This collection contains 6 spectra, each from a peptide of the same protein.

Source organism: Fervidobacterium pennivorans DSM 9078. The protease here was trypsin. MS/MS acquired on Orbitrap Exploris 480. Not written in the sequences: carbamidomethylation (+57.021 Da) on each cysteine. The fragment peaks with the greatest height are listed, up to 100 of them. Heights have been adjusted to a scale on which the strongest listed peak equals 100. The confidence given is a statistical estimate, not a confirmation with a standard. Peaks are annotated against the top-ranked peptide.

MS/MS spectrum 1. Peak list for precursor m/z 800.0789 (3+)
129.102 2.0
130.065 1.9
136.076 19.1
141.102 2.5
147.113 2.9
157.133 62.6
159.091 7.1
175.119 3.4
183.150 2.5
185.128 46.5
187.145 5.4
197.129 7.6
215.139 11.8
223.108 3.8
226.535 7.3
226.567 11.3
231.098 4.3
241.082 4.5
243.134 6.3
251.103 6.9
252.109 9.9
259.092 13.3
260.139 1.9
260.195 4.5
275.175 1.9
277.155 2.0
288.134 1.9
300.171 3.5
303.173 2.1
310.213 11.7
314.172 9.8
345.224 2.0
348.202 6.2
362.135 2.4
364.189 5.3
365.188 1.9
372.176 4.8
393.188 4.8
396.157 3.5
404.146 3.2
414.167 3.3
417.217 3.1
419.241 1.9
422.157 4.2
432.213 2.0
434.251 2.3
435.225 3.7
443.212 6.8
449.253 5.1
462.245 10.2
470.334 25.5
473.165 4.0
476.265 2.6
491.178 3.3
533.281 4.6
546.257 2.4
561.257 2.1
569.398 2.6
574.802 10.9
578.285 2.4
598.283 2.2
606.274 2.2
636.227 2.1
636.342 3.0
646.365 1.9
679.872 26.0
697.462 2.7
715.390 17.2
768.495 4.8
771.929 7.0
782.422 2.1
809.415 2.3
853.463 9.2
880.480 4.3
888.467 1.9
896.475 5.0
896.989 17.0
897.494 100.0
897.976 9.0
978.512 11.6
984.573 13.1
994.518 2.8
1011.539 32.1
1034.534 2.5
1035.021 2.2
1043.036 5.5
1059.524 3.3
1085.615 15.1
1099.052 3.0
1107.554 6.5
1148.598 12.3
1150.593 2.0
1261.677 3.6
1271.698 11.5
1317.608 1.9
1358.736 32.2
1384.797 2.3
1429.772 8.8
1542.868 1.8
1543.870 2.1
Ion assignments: 136.076 = Imm-Y; 157.133 = a_2; 175.119 = y_1; 185.128 = b_2; 223.108 = internal-YS-CO; 231.098 = internal-EE-CO; 241.082 = internal-EE-H2O; 243.134 = internal-LE; 251.103 = internal-YS; 252.109 = internal-HN; 259.092 = internal-EE; 277.155 = internal-YL; 314.172 = b_3; 345.224 = y_3; 348.202 = internal-PLH; 364.189 = internal-SYL; 372.176 = internal-LEE; 396.157 = internal-YSY-H2O; 404.146 = internal-EEY-H2O; 414.167 = internal-YSY; 419.241 = internal-APLH; 422.157 = internal-EEY; 435.225 = internal-SYLA; 443.212 = b_4; 449.253 = y_8^2; 462.245 = internal-PLHN; 476.265 = y_4; 574.802 = y_10^2; 578.285 = a_5; 606.274 = b_5; 679.872 = y_12^2; 715.390 = y_13^2; 771.929 = y_14^2; 853.463 = y_15^2; 888.467 = y_16-NH3^2; 897.494 = y_8; 978.512 = y_17^2; 994.518 = y_9-NH3; 1011.539 = y_9; 1043.036 = y_18^2; 1107.554 = y_19^2; 1148.598 = y_10; 1261.677 = y_11; 1358.736 = y_12; 1429.772 = y_13; 1542.868 = y_14; 1543.870 = y_14 13C
Candidates, best first:
* ALEEYSYLAPLHNPPNIMGIR | firm, 99%
Likely also present: ITIWTSEAQVPILK (2+), giving 147.113 = y_1; 215.139 = b_2; 260.195 = y_2; 470.334 = y_4; 569.398 = y_5; 697.462 = y_6; 768.495 = y_7; 984.573 = y_9; 1085.615 = y_10; 1271.698 = y_11

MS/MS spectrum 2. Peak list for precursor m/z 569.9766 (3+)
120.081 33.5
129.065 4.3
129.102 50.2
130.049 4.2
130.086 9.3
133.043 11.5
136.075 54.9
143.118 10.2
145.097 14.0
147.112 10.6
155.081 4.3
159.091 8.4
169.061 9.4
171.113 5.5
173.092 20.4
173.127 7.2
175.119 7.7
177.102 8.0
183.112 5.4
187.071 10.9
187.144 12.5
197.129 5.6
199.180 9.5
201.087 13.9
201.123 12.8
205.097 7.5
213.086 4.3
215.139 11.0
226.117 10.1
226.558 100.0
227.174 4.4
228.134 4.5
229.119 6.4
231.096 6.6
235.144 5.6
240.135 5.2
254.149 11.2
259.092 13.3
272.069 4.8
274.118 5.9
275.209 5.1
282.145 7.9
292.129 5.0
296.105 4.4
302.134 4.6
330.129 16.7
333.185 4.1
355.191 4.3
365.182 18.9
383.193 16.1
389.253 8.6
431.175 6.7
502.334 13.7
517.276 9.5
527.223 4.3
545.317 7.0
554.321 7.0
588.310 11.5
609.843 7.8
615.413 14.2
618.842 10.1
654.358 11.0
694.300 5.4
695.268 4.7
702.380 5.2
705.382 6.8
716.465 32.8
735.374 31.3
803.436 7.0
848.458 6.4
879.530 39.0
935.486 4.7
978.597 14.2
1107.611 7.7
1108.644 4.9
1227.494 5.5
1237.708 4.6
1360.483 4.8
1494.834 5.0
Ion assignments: 129.102 = y_1-H2O; 130.086 = y_1-NH3; 136.075 = Imm-Y; 147.112 = y_1; 169.061 = b_2-H2O; 187.071 = b_2; 275.209 = y_2; 282.145 = b_3-H2O; 302.134 = internal-TAE; 330.129 = internal-AEE; 383.193 = b_4-H2O; 389.253 = y_3; 431.175 = internal-TAEE; 502.334 = y_4; 545.317 = y_9-H2O^2; 554.321 = y_9^2; 609.843 = y_10-H2O^2; 615.413 = y_5; 618.842 = y_10^2; 654.358 = y_11^2; 716.465 = y_6; 879.530 = y_7; 978.597 = y_8
Candidates, best first:
* EGLTAEEVYTILNKK | firm, 99%

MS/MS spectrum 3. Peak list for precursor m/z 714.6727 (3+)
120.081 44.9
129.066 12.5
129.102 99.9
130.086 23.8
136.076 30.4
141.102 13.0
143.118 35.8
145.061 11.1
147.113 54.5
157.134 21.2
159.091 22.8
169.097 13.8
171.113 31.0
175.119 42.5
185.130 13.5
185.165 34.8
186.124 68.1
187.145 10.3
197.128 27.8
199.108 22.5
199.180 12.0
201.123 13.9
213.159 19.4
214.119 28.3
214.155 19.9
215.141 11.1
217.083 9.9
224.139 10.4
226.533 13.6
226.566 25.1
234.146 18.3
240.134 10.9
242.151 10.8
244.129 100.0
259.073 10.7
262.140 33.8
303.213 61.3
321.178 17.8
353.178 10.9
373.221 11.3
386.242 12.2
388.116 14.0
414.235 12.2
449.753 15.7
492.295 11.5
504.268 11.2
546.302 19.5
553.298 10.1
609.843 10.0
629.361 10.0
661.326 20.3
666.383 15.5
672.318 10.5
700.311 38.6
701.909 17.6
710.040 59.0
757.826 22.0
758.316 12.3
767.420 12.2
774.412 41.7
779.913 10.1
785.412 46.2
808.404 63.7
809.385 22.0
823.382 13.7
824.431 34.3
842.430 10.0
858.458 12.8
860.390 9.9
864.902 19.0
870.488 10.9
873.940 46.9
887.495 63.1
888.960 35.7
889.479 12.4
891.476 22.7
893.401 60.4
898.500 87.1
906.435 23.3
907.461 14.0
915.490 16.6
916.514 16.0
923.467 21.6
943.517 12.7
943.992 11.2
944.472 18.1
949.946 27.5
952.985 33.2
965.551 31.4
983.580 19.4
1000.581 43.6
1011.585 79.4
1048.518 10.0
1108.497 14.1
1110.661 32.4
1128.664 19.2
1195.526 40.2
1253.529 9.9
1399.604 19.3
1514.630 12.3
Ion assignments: 120.081 = Imm-F; 129.102 = y_1-H2O; 130.086 = y_1-NH3; 145.061 = b_2; 147.113 = y_1; 244.129 = b_3; 262.140 = y_2; 386.242 = a_5; 414.235 = b_5; 504.268 = y_4; 700.311 = y_12^2; 757.826 = y_13^2; 893.401 = y_16^2; 906.435 = y_7; 949.946 = y_17^2; 1108.497 = y_9; 1195.526 = y_10; 1399.604 = y_12; 1514.630 = y_13
Candidates, best first:
* SGVLGLTDGFSSDMRDIEDK | firm, 99%

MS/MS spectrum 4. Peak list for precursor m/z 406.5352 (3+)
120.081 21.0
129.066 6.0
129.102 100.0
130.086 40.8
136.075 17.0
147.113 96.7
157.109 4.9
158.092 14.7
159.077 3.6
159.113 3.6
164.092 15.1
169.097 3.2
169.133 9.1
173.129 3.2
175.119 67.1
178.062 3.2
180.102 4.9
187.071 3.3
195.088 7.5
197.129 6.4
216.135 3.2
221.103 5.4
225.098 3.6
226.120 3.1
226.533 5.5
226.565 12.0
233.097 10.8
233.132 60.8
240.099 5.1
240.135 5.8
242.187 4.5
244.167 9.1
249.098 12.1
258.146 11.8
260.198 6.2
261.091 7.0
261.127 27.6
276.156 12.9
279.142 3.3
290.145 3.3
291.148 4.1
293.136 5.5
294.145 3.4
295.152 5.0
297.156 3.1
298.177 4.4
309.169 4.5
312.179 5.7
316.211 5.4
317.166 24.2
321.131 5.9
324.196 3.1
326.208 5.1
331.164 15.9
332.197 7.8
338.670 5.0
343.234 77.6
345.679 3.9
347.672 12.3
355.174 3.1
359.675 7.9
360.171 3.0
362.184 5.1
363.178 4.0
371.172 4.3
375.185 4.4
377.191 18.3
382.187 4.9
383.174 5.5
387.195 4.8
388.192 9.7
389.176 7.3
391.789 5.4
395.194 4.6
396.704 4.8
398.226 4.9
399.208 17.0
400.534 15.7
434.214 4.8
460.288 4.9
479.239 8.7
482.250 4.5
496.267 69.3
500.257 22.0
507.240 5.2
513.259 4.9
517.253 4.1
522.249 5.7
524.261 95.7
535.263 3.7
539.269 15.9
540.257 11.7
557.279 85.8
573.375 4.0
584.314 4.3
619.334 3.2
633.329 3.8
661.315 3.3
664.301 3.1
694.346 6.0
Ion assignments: 120.081 = Imm-F; 136.075 = Imm-Y; 157.109 = y_1-H2O; 158.092 = y_1-NH3; 175.119 = y_1; 279.142 = y_5^2; 295.152 = y_2-NH3; 312.179 = y_2; 331.164 = b_5^2; 338.670 = y_6-H2O^2; 347.672 = y_6^2; 359.675 = b_6^2; 360.171 = b_3-NH3; 377.191 = b_3; 382.187 = y_3-NH3; 399.208 = y_3; 400.534 = parent-H2O^3; 482.250 = y_4-H2O; 496.267 = a_4; 500.257 = y_4; 507.240 = b_4-NH3; 522.249 = b_9^2; 524.261 = b_4; 539.269 = y_5-H2O; 540.257 = y_5-NH3; 557.279 = y_5; 633.329 = a_5; 661.315 = b_5; 694.346 = y_6
Candidates, best first:
* RYGFHGTSHR | firm, 99%

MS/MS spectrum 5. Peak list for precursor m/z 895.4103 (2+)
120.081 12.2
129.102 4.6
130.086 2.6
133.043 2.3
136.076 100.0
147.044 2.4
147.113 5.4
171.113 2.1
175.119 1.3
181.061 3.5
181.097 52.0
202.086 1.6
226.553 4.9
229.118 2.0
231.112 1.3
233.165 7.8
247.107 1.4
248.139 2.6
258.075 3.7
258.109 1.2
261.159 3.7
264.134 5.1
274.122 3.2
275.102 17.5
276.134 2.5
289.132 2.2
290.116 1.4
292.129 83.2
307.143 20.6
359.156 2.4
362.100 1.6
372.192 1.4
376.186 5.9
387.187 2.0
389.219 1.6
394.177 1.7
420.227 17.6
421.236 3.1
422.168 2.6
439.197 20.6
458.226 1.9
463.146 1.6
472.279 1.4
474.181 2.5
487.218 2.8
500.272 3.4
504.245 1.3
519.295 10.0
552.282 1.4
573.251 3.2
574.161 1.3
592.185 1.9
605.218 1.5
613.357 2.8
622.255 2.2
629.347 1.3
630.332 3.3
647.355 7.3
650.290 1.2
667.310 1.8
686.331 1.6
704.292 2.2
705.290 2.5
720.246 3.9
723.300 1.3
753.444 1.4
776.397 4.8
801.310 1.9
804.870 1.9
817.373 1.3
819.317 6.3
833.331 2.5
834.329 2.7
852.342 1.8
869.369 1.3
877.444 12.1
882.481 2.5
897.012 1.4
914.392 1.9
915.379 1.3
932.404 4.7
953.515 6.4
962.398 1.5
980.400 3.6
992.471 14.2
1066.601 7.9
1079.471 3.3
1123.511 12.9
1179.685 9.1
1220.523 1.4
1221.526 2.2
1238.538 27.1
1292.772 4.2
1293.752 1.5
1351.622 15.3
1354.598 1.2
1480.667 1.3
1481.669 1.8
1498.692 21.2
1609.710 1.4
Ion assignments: 120.081 = Imm-F; 129.102 = y_1-H2O; 130.086 = y_1-NH3; 133.043 = Imm-C(cam); 136.076 = Imm-Y; 147.113 = y_1; 229.118 = internal-LD; 233.165 = internal-FL-CO; 248.139 = internal-QF-CO; 258.109 = internal-EQ; 261.159 = internal-FL; 264.134 = a_2; 274.122 = b_2-H2O; 275.102 = b_2-NH3; 276.134 = internal-QF; 289.132 = y_2-H2O; 290.116 = y_2-NH3; 292.129 = b_2; 307.143 = y_2; 359.156 = internal-TEQ; 362.100 = internal-DMD; 376.186 = internal-FLD; 389.219 = internal-QFL; 420.227 = y_3; 422.168 = b_3-NH3; 439.197 = b_3; 458.226 = internal-TEQV; 463.146 = internal-DMDT; 474.181 = internal-DTEQ; 504.245 = internal-QFLD; 519.295 = y_4; 552.282 = b_4; 630.332 = y_5-NH3; 647.355 = y_5; 667.310 = b_5; 776.397 = y_6; 804.870 = y_13-H2O^2; 877.444 = y_7; 992.471 = y_8; 1123.511 = y_9; 1220.523 = y_10-H2O; 1238.538 = y_10; 1351.622 = y_11; 1480.667 = y_12-H2O; 1481.669 = y_12-NH3; 1498.692 = y_12; 1609.710 = y_13-NH3
Candidates, best first:
* YQFLDMDTEQVLCK | firm, 99%

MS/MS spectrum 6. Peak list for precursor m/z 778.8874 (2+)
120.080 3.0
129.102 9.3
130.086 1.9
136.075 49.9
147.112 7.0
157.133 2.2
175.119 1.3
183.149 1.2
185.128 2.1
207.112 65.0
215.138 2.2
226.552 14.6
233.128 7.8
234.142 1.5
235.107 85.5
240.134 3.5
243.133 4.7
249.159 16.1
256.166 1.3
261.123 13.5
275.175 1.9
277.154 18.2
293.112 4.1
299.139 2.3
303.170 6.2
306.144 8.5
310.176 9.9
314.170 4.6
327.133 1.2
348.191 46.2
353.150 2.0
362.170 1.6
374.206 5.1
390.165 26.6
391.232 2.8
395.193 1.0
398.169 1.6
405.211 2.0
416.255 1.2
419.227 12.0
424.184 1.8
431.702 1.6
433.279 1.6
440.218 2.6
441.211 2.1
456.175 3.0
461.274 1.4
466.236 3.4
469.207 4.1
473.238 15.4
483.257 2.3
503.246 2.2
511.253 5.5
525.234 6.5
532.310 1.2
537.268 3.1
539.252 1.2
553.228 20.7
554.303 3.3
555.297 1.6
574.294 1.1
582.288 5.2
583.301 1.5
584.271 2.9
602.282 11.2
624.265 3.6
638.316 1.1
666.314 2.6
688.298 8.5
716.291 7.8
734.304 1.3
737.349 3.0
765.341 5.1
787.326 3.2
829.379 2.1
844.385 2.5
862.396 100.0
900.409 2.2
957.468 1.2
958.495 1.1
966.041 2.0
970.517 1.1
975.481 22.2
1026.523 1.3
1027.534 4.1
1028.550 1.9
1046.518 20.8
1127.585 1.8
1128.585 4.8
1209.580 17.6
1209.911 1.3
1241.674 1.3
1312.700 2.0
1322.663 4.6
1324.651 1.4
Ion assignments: 129.102 = y_1-H2O; 130.086 = y_1-NH3; 136.075 = Imm-Y; 147.112 = y_1; 157.133 = internal-AI-CO; 185.128 = internal-AI; 207.112 = a_2; 233.128 = internal-PY-CO; 235.107 = b_2; 249.159 = internal-YL-CO; 261.123 = internal-PY; 277.154 = internal-YL; 293.112 = internal-YE; 299.139 = internal-YY-CO; 310.176 = y_2; 327.133 = internal-YY; 348.191 = b_3; 374.206 = internal-IPY; 390.165 = internal-PYE; 431.702 = y_6^2; 440.218 = internal-YLY; 456.175 = internal-YEY; 461.274 = internal-LYAI; 473.238 = y_3; 483.257 = a_4; 503.246 = internal-IPYE; 511.253 = b_4; 553.228 = internal-PYEY; 582.288 = b_5; 584.271 = y_4-H2O; 602.282 = y_4; 716.291 = internal-PYEYY; 765.341 = y_5; 844.385 = y_6-H2O; 862.396 = y_6; 957.468 = y_7-H2O; 975.481 = y_7; 1046.518 = y_8; 1209.580 = y_9; 1322.663 = y_10
Candidates, best first:
* AYLYAIPYEYYK | firm, 99%

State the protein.
Acetate kinase (ackA, H9UAT5).

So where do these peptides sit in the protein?
YQFLDMDTEQVLCK (15-28), ALEEYSYLAPLHNPPNIMGIR (111-131), AYLYAIPYEYYK (158-169), RYGFHGTSHR (175-184), EGLTAEEVYTILNKK (256-270), SGVLGLTDGFSSDMRDIEDK (271-290).

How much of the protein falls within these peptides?
23% of the protein: 92 of 406 residues.